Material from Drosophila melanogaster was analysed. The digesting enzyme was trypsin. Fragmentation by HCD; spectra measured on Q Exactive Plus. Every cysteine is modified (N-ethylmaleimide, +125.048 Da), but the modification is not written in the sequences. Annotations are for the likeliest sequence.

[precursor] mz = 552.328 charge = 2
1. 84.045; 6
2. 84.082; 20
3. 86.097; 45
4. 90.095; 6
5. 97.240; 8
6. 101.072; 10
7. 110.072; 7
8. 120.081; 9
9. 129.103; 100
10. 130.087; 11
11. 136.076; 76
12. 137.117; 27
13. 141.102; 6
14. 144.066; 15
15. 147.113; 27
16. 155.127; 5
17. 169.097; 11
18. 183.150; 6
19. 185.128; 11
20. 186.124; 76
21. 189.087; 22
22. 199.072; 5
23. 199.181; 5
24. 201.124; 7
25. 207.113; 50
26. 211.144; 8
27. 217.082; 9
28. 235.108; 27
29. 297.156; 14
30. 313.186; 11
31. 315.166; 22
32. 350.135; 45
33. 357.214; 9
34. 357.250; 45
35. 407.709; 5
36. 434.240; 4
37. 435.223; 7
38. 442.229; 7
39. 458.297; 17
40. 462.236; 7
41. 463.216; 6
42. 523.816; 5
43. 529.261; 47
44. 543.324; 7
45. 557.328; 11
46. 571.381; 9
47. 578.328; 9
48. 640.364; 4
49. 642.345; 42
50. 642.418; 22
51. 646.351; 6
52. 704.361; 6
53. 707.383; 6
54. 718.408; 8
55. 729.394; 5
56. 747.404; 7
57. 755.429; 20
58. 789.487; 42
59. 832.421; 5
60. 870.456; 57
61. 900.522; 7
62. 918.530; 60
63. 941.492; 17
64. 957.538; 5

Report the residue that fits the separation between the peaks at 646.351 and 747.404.
Delta = 101.053; match: threonine (T) (residue mass 101.048).

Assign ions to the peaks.
147.113 y1
357.250 y3
458.297 y4
571.381 y5
642.418 y6
789.487 y7
918.530 y8
523.816 y9 2+
186.124 b2
315.166 b3
462.236 b4
646.351 b6
747.404 b7
957.538 b9
129.103 y1-H2O
130.087 y1-NH3
900.522 y8-H2O
169.097 b2-NH3
297.156 b3-H2O
729.394 b7-H2O
434.240 a4
543.324 precursor-H2O 2+
84.045 immonium E-H2O
84.082 immonium K-NH3
86.097 immonium L/I
120.081 immonium F

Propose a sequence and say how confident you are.
GKEFALTPIK (prob. 99%)